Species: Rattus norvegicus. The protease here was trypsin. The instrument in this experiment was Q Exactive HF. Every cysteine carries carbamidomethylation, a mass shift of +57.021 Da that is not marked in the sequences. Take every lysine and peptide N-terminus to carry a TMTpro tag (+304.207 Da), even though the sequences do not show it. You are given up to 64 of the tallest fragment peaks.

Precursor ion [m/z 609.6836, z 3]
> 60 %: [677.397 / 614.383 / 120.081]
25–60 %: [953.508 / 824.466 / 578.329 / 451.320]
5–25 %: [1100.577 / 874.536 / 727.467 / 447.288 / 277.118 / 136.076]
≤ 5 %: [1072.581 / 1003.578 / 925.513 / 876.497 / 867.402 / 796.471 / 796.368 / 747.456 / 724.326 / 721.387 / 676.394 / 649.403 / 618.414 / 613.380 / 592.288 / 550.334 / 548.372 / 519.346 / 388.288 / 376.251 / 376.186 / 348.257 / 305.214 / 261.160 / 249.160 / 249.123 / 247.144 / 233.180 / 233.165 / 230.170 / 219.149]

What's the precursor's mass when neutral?
A neutral mass of 1826.029 Da follows from (m/z − 1.00728) × 3.

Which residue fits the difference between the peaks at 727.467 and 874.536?
Gap 147.069: phenylalanine (F), residue mass 147.068.

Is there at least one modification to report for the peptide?
No, none.

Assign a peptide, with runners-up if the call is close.
1) AAMVFEFLYK: 0.99

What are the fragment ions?
120.081 immonium F
136.076 immonium Y
219.149 int. VF-CO
233.165 int. FL-CO
247.144 int. VF
249.123 int. FE-CO
261.160 int. FL
277.118 int. FE
305.214 cleaved tag
348.257 a1
376.186 int. VFE
376.251 b1
447.288 b2
451.320 y1
550.334 a3
578.329 b3
614.383 y2
649.403 a4
677.397 b4
727.467 y3
796.471 a5
824.466 b5
874.536 y4
925.513 a6
953.508 b6
1003.578 y5
1072.581 a7
1100.577 b7

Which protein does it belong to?
AP-2 complex subunit mu (Ap2m1, P84092), residues 75 to 84.

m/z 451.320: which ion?
Peak at m/z 451.320, assigned y1: the last residue (K), charge 1+.

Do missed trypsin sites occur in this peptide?
Zero.

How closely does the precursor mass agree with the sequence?
Taking 609.6839 as the calculated m/z, the error equals -0.4 ppm.